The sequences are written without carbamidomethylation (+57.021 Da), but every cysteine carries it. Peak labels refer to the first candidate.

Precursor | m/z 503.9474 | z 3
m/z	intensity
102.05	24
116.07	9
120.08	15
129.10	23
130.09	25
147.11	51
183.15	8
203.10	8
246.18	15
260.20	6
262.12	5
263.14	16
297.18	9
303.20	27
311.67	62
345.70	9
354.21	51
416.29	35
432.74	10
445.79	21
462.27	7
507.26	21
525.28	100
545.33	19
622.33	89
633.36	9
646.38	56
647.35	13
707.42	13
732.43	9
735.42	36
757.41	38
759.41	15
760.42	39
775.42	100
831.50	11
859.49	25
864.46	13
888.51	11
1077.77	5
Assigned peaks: 147.11 y1 +K, 246.18 y2 +V, 303.20 y3 +G, 416.29 y4 +L, 545.33 y5 +E, 646.38 y6 +T, 775.42 y7 +E, 888.51 y8 +L, 525.28 b5, 263.14 b5(2+), 622.33 b6 +P, 311.67 b6(2+), 735.42 b7 +L, 864.46 b8 +E, 432.74 b8(2+), 129.10 y1-18, 130.09 y1-17, 757.41 y7-18, 507.26 b5-18, 707.42 a7, 102.05 imm(E)
Shortlist: {"GPRVDPLETELGVK": "firm"}
Chemical formula: C66H112N18O22 | Theoretical neutral mass: 1508.8199 Da | Error: +0.3 ppm | Protein: Ubiquitin-protein ligase E3A (UBE3A, Q05086) | Protein positions: 422-435 | Taxon: Homo sapiens | Measured neutral mass: 1508.820 Da | Order not fixed by the main ion series: G1-D5

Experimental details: Taxonomy: Homo sapiens. Cleaved with trypsin. Peptides were fragmented with HCD.